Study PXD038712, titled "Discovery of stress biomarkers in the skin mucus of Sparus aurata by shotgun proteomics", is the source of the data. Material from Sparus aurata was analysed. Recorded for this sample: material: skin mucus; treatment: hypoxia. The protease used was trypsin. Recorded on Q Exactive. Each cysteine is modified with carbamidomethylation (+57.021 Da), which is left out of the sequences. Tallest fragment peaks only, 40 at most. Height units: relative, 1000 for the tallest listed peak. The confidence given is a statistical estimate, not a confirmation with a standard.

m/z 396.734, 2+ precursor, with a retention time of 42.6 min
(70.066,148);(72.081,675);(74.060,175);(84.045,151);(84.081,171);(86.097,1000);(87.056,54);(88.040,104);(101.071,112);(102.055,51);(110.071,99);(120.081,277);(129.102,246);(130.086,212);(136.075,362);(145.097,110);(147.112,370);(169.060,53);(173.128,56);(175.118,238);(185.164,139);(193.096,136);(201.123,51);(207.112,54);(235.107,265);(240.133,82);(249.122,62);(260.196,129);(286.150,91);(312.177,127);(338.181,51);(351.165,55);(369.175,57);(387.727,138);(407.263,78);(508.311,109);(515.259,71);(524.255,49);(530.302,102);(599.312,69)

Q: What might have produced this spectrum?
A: QGVTFIK, high

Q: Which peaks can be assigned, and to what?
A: [(72.081, "V immonium"), (74.060, "T immonium"), (84.045, "Q-NH3 immonium"), (84.081, "K-NH3 immonium"), (86.097, "L/I immonium"), (101.071, "a1"), (120.081, "F immonium"), (129.102, "y1-H2O"), (130.086, "y1-NH3"), (147.112, "y1"), (169.060, "b2-NH3"), (173.128, "internal VT-CO"), (201.123, "internal VT"), (249.122, "internal TF"), (260.196, "y2"), (369.175, "b4-NH3"), (387.727, "precursor-H2O 2+"), (407.263, "y3"), (508.311, "y4"), (515.259, "b5-H2O")]

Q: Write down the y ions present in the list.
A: y1, y2, y3 and y4.